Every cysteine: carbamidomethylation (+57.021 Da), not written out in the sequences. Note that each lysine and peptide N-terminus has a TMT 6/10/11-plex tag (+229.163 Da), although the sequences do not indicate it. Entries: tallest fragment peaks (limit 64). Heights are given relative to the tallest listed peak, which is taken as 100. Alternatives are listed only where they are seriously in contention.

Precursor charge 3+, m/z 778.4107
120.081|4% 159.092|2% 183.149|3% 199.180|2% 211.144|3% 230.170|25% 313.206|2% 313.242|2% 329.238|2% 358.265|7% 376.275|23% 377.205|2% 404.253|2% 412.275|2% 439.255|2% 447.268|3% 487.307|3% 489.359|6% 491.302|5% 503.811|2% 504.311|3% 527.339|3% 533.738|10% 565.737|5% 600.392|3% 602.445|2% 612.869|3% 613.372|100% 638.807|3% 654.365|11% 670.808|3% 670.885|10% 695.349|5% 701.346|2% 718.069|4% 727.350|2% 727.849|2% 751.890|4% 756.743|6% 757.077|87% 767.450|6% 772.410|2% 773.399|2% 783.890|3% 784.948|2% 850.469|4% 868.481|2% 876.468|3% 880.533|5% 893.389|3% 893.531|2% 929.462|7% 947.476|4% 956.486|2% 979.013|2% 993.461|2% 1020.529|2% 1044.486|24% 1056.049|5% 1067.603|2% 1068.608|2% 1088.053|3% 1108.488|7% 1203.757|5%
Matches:
1) M[+15.9949]VCELDDPLILIYDK with a sodium ion in place of a proton (+21.982 Da) (unlocalised)	highly likely
Interpreted peaks:
120.081|4% [unassigned] 159.092|2% [unassigned] 183.149|3% [unassigned] 199.180|2% [unassigned] 211.144|3% [unassigned] 230.170|25% [intact tag] 313.206|2% [unassigned] 313.242|2% [unassigned] 329.238|2% [unassigned] 358.265|7% [y1-H2O] 376.275|23% [y1] 377.205|2% [b1] 404.253|2% [unassigned] 412.275|2% [b2-CH4SO] 439.255|2% [unassigned] 447.268|3% [unassigned] 487.307|3% [unassigned] 489.359|6% [unassigned] 491.302|5% [y2] 503.811|2% [unassigned] 504.311|3% [unassigned] 527.339|3% [unassigned] 533.738|10% [unassigned] 565.737|5% [unassigned] 600.392|3% [unassigned] 602.445|2% [unassigned] 612.869|3% [unassigned] 613.372|100% [unassigned] 638.807|3% [unassigned] 654.365|11% [y3] 670.808|3% [unassigned] 670.885|10% [y9(2+)] 695.349|5% [unassigned] 701.346|2% [b4-CH4SO] 718.069|4% [unassigned] 727.350|2% [unassigned] 727.849|2% [unassigned] 751.890|4% [unassigned] 756.743|6% [unassigned] 757.077|87% [p-CH4SO(3+)] 767.450|6% [y4] 772.410|2% [p-H2O(3+)] 773.399|2% [unassigned] 783.890|3% [unassigned] 784.948|2% [y11(2+)] 850.469|4% [unassigned] 868.481|2% [unassigned] 876.468|3% [unassigned] 880.533|5% [y5] 893.389|3% [unassigned] 893.531|2% [unassigned] 929.462|7% [b6-CH4SO] 947.476|4% [unassigned] 956.486|2% [unassigned] 979.013|2% [y14(2+)] 993.461|2% [b6] 1020.529|2% [unassigned] 1044.486|24% [unassigned] 1056.049|5% [unassigned] 1067.603|2% [unassigned] 1068.608|2% [unassigned] 1088.053|3% [unassigned] 1108.488|7% [unassigned] 1203.757|5% [y8]

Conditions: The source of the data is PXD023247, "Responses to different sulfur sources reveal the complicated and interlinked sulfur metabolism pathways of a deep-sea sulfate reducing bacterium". Sample organism: Oceanidesulfovibrio marinus. Conditions of this sample: run type: fraction series; strain: CS1; material: cells. Cleaved with trypsin. Instrument: Q Exactive Plus; fragmentation: HCD.